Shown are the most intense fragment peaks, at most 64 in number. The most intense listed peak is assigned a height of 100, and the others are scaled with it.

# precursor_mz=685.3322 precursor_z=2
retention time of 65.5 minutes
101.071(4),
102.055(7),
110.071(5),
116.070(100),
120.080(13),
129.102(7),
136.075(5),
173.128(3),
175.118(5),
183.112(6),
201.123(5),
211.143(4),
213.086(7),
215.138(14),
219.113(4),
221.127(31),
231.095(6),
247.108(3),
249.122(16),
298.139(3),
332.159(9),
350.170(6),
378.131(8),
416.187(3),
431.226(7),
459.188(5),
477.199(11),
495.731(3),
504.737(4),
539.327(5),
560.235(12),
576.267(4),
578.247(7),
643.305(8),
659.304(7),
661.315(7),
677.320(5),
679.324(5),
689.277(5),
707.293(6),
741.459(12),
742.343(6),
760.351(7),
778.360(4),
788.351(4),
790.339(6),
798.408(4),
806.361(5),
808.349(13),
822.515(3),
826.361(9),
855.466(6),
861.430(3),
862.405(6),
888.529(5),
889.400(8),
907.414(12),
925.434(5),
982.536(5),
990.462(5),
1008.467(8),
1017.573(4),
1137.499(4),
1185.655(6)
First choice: TFTVTEM(ox)VTEVP, 0.99
PTMs: oxidation on M7 | Chemical formula: C60H96N12O22S | Monoisotopic mass: 1368.6483 Da | Bond coverage: 7 of 11 | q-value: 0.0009 | Neutral mass: 1368.650 Da | Cleavage: one end was not made by the enzyme | Residues the ladder does not order: T1-F2, V4-E6, T9-E10
Fragment annotation: 102.055 (imm. E), 116.070 (y1), 120.080 (imm. F), 173.128 (internal-TV-CO), 183.112 (internal-TV-H2O), 201.123 (internal-TV), 213.086 (internal-TE-H2O), 215.138 (y2), 219.113 (internal-M(ox)V-CO), 221.127 (a2), 231.095 (internal-TE), 247.108 (internal-M(ox)V), 249.122 (b2), 332.159 (b3-H2O), 350.170 (b3), 378.131 (internal-TEM(ox)), 431.226 (b4-H2O), 477.199 (internal-VTEM(ox)), 661.315 (b6-H2O), 679.324 (b6), 808.349 (b7-H2O), 826.361 (b7), 861.430 (b8-CH4SO), 907.414 (b8-H2O), 925.434 (b8), 1008.467 (b9-H2O), 1137.499 (b10-H2O)

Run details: The biological material was derived from Vibrio cholerae O1 biovar El Tor str. N16961. Experimental condition: material: cell lysate immunoprecipitate; genotype: wild type with SPA-tagged vcdP over-expression plasmid; treatment: anti-FLAG pull-down; medium: LB; time: mid-log phase. Protease: trypsin. Spectra were acquired by HCD fragmentation; the instrument was Q Exactive Plus.